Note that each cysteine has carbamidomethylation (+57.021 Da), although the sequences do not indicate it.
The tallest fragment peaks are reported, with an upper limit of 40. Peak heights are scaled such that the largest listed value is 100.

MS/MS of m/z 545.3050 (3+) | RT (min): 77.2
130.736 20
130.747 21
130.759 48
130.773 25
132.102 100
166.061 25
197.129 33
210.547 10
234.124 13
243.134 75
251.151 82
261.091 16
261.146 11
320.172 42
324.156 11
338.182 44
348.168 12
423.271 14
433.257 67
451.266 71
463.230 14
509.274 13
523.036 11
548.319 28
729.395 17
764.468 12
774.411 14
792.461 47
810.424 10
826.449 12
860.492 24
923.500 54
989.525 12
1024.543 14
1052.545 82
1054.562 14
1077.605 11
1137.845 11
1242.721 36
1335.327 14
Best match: IHSLPPEGKLGIMEL (prob. 99%)
Mods: none
Formula: C74H124N18O21S
Theoretical neutral mass: 1632.8909 Da
Mass error: +1.4 ppm
Matched intensity: 55%
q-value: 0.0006
Precursor neutral mass: 1632.893 Da
Fragment ions: y1 = 132.102; b2 = 251.151; y2-H2O = 243.134; b4 = 451.266; b4-H2O = 433.257; b3 = 338.182; b3-H2O = 320.172; b12 = 1242.721; b5 = 548.319; y8 = 860.492; ME internal = 261.091; a4 = 423.271; b7 = 774.411; PPEGK internal = 509.274; y9 = 989.525; y2 = 261.146; PPE internal = 324.156

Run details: Origin (species): Homo sapiens. The sample: strain: Fibro-iPSC; material: cells; treatment: untreated; extract: MHC class I immunoprecipitation (W6/32). The experiment did not involve protease digestion of the sample. MS used: Q Exactive HF.